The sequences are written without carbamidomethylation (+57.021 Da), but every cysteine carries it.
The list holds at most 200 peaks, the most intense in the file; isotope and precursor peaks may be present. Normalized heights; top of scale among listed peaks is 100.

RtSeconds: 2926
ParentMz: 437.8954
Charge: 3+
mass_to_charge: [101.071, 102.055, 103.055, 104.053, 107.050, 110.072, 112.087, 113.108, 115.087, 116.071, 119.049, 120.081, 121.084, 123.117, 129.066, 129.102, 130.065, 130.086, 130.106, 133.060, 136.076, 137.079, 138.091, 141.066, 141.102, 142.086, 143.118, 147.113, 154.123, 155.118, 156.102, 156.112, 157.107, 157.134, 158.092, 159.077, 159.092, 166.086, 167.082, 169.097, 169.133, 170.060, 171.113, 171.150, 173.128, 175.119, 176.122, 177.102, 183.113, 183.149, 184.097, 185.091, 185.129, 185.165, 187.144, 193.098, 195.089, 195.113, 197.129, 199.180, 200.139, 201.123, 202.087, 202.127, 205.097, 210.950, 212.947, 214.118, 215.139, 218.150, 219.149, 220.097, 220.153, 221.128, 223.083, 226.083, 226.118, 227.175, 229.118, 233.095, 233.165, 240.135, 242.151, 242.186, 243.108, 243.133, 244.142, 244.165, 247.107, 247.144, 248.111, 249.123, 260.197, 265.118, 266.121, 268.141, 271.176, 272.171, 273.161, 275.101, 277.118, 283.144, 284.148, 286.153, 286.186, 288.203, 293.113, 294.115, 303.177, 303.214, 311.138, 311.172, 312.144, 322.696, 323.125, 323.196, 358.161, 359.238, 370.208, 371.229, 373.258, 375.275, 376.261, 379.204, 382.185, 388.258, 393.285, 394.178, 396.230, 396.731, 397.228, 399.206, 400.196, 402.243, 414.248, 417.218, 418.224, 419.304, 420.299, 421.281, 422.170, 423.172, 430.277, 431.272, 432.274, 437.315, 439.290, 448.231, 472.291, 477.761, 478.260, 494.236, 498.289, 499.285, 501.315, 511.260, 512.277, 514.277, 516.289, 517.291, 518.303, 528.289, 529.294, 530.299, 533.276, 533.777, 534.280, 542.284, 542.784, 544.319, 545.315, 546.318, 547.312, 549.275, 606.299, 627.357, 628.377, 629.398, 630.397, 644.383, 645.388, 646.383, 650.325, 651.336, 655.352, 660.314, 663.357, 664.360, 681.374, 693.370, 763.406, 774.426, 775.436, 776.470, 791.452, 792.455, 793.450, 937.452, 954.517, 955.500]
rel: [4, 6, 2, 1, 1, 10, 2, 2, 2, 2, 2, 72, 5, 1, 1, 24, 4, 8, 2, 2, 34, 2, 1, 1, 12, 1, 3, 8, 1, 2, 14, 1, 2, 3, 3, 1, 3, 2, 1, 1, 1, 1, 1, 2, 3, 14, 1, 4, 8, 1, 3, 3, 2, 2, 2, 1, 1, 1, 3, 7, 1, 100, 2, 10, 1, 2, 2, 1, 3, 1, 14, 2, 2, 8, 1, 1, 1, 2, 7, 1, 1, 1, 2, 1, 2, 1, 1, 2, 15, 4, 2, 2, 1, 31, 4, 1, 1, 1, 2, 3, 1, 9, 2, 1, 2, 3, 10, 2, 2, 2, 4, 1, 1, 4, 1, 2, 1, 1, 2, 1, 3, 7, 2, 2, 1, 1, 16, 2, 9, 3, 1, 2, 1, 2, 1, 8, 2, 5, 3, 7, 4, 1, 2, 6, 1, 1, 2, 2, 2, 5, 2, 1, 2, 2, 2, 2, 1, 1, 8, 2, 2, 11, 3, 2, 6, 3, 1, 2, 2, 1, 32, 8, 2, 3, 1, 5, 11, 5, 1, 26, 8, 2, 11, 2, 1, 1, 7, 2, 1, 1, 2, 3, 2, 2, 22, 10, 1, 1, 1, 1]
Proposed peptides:
* DIEYFVNQRK (prob. 0.99)
Modified residues: none | Molecular formula: C59H90N16O18 | Calculated monoisotopic mass: 1310.6619 Da | Precursor mass error: +1.9 ppm | Protein: Proline-serine-threonine phosphatase-interacting protein 2 (PSTPIP2, Q9H939) | Species: Homo sapiens
Fragment matches:
- a_2, 201.123
- immonium F, 120.081
- immonium Y, 136.076
- y_4, 545.315
- int EY-CO, 265.118
- y_5, 644.383
- y_1-H2O, 129.102
- y_6, 791.452
- int FV-CO, 219.149
- y_4-NH3, 528.289
- a_2 isotope, 202.127
- y_6 isotope, 792.455
- int EY, 293.113
- y_6++, 396.230
- int YF-CO, 283.144
- y_1, 147.113
- y_5 isotope, 645.388
- y_1-NH3, 130.086
- y_4 isotope, 546.318
- b_2, 229.118
- immonium E, 102.055
- y_3, 431.272
- y_8-H2O++, 533.276
- y_5-NH3, 627.357
- immonium F isotope, 121.084
- y_7++, 477.761
- int EY-CO isotope, 266.121
- y_5++, 322.696
- int FV, 247.144
- int YF, 311.138
- immonium Q, 101.071
- y_6++ isotope, 396.731
- y_8-H2O++ isotope, 533.777
- int EY-H2O, 275.101
- y_6-NH3, 774.426
- int IE-CO, 215.139
- y_4-NH3 isotope, 529.294
- y_6-NH3 isotope, 775.436
- immonium Y isotope, 137.079
- y_2, 303.214
- immonium R-NH3, 112.087
- int NQ, 243.108
- y_4++, 273.161
- y_2-NH3, 286.186
- y_7++ isotope, 478.260
- y_4-NH3 2nd isotope, 530.299
- int YF-CO isotope, 284.148
- int FV-CO isotope, 220.153
- int EY isotope, 294.115
- y_1-H2O isotope, 130.106
- y_5++ isotope, 323.196
- y_8++ isotope, 542.784
- y_8++, 542.284
- y_8-H2O++ 2nd isotope, 534.280
- b_3, 358.161
- y_7, 954.517
- int IE, 243.133
- int VN, 214.118
- int YF isotope, 312.144
- y_3-NH3, 414.248
- y_3 isotope, 432.274

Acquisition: This sample is of Homo sapiens origin. The sample: material: peripheral blood mononuclear cells; treatment: untreated control; extract: nuclear proteins; method: Q Exactive LC-MS/MS. Digestion enzyme: trypsin. The technique used to fragment the peptides was HCD.